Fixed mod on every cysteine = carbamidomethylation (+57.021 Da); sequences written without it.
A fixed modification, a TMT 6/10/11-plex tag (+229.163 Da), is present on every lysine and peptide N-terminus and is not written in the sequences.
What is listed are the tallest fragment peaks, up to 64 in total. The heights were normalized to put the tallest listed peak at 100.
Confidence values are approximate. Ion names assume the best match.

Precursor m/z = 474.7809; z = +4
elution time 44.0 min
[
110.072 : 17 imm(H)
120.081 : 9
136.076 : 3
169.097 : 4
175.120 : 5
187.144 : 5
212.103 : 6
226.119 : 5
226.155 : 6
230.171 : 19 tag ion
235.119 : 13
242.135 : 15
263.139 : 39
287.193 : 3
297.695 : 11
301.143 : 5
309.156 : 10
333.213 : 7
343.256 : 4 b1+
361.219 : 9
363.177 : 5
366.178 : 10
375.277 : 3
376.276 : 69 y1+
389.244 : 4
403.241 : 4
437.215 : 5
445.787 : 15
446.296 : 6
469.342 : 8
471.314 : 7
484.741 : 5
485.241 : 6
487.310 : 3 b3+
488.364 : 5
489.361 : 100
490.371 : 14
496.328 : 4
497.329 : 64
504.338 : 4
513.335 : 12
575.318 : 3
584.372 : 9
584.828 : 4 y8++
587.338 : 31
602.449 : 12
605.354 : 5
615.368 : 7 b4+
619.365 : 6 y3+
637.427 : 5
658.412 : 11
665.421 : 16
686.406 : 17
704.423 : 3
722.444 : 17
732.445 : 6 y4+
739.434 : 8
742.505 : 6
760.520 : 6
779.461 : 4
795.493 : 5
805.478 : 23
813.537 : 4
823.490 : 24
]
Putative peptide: LGSQLADLHLENK
Confidence: fairly confident, 90%
Modifications: only the fixed ones
Backbone bonds with an ion: 7 of 12
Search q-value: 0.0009
Neutral mass: 1895.094 Da
Order taken from the database: G2-S3, A6-H9, E11-N12
Probable second peptide in the scan: GPLPAGTILK/3 at m/z 475.65, with y2+ 489.361, b3+ 497.329, y3+ 602.449, b5+ 665.421, b6+ 722.444, y5+ 760.520, b7+ 823.490

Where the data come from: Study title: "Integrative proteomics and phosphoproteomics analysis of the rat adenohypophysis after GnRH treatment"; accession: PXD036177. Material from Rattus norvegicus was analysed. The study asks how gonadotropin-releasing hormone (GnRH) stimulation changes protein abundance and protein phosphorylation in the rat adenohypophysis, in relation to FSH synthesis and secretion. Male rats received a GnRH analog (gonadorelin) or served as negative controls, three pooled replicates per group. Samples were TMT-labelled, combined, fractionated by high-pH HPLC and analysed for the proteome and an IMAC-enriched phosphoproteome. Conditions of this sample: material: adenohypophysis; multiplexed conditions: negative control and GnRH (gonadorelin) treated. Digested with trypsin. MS/MS on Q Exactive HF, fragmentation by HCD.